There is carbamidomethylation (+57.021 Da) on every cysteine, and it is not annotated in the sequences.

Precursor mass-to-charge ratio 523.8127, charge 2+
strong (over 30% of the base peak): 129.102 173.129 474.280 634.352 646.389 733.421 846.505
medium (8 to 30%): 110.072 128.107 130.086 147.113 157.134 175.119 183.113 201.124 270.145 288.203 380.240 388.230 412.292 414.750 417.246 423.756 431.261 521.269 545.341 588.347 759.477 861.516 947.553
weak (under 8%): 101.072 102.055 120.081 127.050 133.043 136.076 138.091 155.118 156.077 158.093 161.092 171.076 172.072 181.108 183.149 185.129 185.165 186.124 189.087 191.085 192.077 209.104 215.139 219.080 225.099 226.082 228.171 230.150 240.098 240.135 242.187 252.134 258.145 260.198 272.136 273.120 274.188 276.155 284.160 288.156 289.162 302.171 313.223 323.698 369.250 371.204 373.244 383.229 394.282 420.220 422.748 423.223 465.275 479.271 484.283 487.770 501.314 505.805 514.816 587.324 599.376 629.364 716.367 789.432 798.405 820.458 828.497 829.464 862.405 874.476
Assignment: VTSITKELR [99%]
Theoretical neutral mass: 1045.6132 Da
Precursor error: -2.2 ppm
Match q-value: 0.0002
Measured neutral mass: 1045.611 Da
Marked peaks: 175.119 y1, 288.203 y2, 417.246 y3, 545.341 y4, 646.389 y5, 323.698 y5++, 759.477 y6, 380.240 y6++, 846.505 y7, 423.756 y7++, 947.553 y8, 474.280 y8++, 201.124 b2, 288.156 b3, 158.093 y1-NH3, 629.364 y5-NH3, 828.497 y7-H2O, 414.750 y7-H2O++, 465.275 y8-H2O++, 183.113 b2-H2O, 270.145 b3-H2O, 383.229 b4-H2O, 173.129 a2, 161.092 TS-CO internal, 171.076 TS-H2O internal, 189.087 TS internal, 215.139 IT internal, 230.150 TK internal, 240.135 KE-H2O internal, 258.145 KE internal, 284.160 TSI-H2O internal, 302.171 TSI internal, 102.055 imm(E)

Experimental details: The enzyme used for digestion was trypsin. Note that the instrument was Q Exactive HF-X.